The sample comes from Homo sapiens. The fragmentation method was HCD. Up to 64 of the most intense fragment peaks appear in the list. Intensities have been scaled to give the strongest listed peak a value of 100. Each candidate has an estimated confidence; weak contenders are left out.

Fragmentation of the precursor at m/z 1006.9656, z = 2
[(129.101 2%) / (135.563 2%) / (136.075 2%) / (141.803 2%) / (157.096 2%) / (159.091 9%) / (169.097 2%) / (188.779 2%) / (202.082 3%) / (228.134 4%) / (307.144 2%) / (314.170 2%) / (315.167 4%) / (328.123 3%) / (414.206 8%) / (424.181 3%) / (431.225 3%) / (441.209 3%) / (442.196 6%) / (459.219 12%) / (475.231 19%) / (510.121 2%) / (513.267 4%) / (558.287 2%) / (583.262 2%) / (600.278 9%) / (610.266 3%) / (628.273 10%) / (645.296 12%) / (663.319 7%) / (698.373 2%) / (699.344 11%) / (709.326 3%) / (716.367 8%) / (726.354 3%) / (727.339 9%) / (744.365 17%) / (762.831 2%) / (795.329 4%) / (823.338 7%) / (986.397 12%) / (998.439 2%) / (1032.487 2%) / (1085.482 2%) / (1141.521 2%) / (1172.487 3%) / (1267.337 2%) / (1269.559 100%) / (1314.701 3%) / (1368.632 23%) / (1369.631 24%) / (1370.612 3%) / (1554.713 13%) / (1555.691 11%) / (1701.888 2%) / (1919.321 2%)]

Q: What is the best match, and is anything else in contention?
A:
- GSSNLWVPSVYC(+57.02)TSPAC(+57.02)K - firm, 99%

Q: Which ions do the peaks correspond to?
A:
307.14 → y2
475.23 → y4
663.32 → y6
823.34 → y7
986.40 → y8
1085.48 → y9
1172.49 → y10
1269.56 → y11
1368.63 → y12
1554.71 → y13
459.22 → b5
645.30 → b6
744.37 → b7
129.10 → y1-H2O
328.12 → b4-H2O
441.21 → b5-H2O
442.20 → b5-NH3
628.27 → b6-NH3
726.35 → b7-H2O
727.34 → b7-NH3
431.23 → a5
716.37 → a7
998.44 → precursor-NH3(2+)
169.10 → int(PA)
202.08 → int(SN)
228.13 → int(NL)
315.17 → int(SNL)
136.08 → imm Y
159.09 → imm W
1369.63 → y12+i

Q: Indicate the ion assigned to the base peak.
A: For m/z 1269.559, the assignment is y11: the last 11 residues (PSVYCTSPACK), charge 1+.